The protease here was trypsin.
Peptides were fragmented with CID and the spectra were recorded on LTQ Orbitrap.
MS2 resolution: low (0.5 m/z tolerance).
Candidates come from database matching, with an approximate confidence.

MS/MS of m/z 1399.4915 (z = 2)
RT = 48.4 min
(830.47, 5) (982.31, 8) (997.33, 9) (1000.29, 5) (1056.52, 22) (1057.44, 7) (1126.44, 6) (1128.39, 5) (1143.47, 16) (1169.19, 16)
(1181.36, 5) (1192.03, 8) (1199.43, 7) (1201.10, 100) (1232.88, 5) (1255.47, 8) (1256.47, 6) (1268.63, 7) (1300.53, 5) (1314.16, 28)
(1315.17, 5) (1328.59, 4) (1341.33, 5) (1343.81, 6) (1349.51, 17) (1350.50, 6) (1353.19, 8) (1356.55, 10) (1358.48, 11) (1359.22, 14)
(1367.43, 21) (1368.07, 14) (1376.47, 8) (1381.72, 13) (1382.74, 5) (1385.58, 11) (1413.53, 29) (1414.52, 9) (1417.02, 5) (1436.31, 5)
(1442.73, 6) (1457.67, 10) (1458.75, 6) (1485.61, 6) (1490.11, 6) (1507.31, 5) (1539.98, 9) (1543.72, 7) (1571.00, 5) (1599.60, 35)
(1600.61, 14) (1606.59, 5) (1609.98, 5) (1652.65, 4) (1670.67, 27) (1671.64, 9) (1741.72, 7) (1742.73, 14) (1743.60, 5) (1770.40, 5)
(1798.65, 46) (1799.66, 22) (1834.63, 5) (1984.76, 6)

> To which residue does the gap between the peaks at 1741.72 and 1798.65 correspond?
The observed gap, 56.93, agrees with the residue mass of glycine (G), 57.02.

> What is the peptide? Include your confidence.
M(+15.99)DAC(+57.02)C(+57.02)C(+57.02)SVGAAWGTEEC(+57.02)EEC(+57.02)PM(+15.99)R 0.99

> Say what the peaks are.
1798.65 y15 | 1599.60 y12 | 1413.53 y11 | 1670.67 y13 | 1799.66 y15 13C | 1367.43 b12-H2O | 1600.61 y12 13C | 1385.58 b12 | 1356.55 y10 | 1671.64 y13 13C | 1414.52 y11 13C | 997.33 y7 | 1255.47 y9 | 982.31 b8-H2O | 1741.72 y14 | 1199.43 b11 | 1268.63 y21++ | 1126.44 y8 | 1984.76 y17 | 1256.47 y9 13C | 1128.39 b10 | 1000.29 b8 | 1181.36 b11-H2O | 1232.88 y20++ | 1652.65 y13-H2O

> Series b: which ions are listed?
b8, b10, b11 and b12.

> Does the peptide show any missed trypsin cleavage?
None present.

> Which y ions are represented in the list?
y7, y8, y9, y10, y11, y12, y13, y14, y15, y17, y20 and y21.